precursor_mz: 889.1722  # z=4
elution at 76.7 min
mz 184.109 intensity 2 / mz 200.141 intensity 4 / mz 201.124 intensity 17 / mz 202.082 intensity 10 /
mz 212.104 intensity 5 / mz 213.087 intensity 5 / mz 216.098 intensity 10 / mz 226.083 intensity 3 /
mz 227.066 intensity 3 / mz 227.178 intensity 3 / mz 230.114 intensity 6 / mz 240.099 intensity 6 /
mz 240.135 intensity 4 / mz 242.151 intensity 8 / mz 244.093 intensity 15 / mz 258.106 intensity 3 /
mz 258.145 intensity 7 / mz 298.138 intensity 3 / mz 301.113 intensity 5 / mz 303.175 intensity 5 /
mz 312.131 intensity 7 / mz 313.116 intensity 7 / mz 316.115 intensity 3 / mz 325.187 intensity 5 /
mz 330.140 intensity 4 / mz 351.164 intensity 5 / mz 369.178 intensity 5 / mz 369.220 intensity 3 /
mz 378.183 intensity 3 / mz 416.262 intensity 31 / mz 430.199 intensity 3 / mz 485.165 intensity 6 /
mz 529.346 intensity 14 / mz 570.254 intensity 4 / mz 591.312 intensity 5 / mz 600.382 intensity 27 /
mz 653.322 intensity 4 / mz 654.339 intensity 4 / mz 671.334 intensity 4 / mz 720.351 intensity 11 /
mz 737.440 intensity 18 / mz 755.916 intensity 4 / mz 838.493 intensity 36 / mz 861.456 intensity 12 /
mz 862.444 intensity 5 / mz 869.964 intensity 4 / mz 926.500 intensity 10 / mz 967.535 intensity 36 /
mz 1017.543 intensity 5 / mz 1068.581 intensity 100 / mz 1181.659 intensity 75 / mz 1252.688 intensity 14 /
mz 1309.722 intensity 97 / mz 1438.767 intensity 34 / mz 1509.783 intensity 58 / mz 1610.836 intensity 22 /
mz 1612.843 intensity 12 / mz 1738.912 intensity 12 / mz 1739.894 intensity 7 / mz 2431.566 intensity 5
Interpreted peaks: 591.312: y6; 720.351: y7; 1017.543: y10; 316.115: b3; 200.141: y2-H2O; 201.124: y2-NH3
Best match: GEEQYVFADC[Carbamidomethyl]AINIAPDSQDLAEIAIESANTAK (prob. 60%)

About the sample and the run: Cleaved with trypsin.